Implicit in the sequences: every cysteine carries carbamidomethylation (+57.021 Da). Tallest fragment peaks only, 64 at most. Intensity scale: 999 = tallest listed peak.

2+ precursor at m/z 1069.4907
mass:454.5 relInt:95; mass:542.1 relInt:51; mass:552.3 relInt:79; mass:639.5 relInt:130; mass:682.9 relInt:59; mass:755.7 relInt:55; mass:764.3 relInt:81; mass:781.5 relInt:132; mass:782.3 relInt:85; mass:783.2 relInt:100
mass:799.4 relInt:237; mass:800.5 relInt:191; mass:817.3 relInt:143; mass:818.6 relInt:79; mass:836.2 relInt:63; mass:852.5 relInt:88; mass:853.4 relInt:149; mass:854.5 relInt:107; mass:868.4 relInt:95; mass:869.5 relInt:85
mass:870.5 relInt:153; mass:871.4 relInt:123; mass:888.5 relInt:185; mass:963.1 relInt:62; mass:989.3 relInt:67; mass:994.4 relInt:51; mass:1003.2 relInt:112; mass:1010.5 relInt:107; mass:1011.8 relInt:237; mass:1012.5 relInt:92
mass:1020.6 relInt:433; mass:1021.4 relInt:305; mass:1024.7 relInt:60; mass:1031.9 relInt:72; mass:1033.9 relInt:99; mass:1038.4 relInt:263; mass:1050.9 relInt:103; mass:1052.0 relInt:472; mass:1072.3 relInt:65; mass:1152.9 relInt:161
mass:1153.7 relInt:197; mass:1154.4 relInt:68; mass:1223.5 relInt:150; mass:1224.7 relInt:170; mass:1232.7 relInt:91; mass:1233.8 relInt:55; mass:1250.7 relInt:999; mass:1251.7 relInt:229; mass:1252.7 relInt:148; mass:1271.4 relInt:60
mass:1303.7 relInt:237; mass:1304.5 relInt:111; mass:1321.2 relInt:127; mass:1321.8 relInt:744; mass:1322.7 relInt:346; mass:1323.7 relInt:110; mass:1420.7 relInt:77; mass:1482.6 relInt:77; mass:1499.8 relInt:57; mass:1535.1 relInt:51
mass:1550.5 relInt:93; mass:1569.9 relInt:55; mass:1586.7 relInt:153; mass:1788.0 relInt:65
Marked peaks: nothing assigned
Call: unidentified

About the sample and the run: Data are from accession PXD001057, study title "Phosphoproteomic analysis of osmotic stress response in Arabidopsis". In terms of species, the sample is from Arabidopsis thaliana. Sample conditions: strain: Columbia-0; genotype: wild type; time: 10 d growth, 5 min treatment; medium: modified Murashige and Skoog liquid medium with 1% sucrose; extract: soluble fraction, phosphopeptides enriched by TiO2; fraction: SCX fraction 3. Which instrument? LTQ Orbitrap. The fragment scans are low resolution (about ±0.5 m/z).